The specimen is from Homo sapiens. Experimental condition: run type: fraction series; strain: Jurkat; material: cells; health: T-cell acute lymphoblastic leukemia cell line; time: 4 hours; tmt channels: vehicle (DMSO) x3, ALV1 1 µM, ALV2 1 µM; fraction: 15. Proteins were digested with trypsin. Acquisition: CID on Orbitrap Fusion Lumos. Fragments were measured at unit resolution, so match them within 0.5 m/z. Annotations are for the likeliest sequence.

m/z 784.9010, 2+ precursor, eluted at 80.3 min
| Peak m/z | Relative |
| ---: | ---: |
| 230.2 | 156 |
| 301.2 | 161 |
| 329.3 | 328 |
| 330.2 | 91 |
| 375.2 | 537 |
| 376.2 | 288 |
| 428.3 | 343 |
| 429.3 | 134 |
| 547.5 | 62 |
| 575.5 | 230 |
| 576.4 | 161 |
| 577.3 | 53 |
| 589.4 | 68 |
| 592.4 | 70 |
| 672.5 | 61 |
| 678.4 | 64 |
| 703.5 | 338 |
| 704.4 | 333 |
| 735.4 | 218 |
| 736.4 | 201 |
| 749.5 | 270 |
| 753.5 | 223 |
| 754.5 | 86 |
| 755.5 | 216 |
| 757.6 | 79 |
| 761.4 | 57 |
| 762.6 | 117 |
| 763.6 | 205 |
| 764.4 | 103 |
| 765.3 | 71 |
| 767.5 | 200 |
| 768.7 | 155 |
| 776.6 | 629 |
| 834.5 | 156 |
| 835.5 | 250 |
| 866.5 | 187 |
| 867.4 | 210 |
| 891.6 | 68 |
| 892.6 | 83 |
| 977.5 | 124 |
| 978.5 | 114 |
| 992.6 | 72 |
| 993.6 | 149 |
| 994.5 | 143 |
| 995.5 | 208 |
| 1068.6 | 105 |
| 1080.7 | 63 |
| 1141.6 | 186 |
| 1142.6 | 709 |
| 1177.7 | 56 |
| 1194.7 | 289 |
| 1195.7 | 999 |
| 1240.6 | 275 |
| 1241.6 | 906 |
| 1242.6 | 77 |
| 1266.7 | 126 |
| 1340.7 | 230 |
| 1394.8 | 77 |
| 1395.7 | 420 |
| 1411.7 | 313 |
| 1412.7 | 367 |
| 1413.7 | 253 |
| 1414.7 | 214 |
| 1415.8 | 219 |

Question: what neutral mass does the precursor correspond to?
Mass (neutral) 1567.787 Da, computed as (m/z − 1.00728) × 2.

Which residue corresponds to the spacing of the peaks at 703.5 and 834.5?
Gap 131.0: methionine (M), residue mass 131.0.

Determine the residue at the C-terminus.
R (arginine).

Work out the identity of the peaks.
375.2 [y3] | 428.3 [b2] | 703.5 [b4] | 329.3 [b1] | 1194.7 [b9] | 1240.6 [y11] | 575.5 [b3] | 735.4 [y7] | 866.5 [y8] | 1141.6 [y10] | 301.2 [a1] | 834.5 [b5] | 994.5 [y9] | 429.3 [b2 13C] | 977.5 [y9-NH3] | 1394.8 [b11] | 992.6 [b7] | 891.6 [b6] | 678.4 [y6] | 547.5 [a3] | 1177.7 [b9-NH3] | 577.3 [y5]

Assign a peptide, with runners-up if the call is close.
[+229.1629]-VVFQMGTSDAER, probability 99%

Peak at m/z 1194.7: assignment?
You are looking at b9 at m/z 1194.7, which corresponds to the first 9 residues (VVFQMGTSD), charge 1+.

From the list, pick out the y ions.
y3, y5, y6, y7, y8, y9, y10 and y11.

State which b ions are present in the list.
b1, b2, b3, b4, b5, b6, b7, b9 and b11.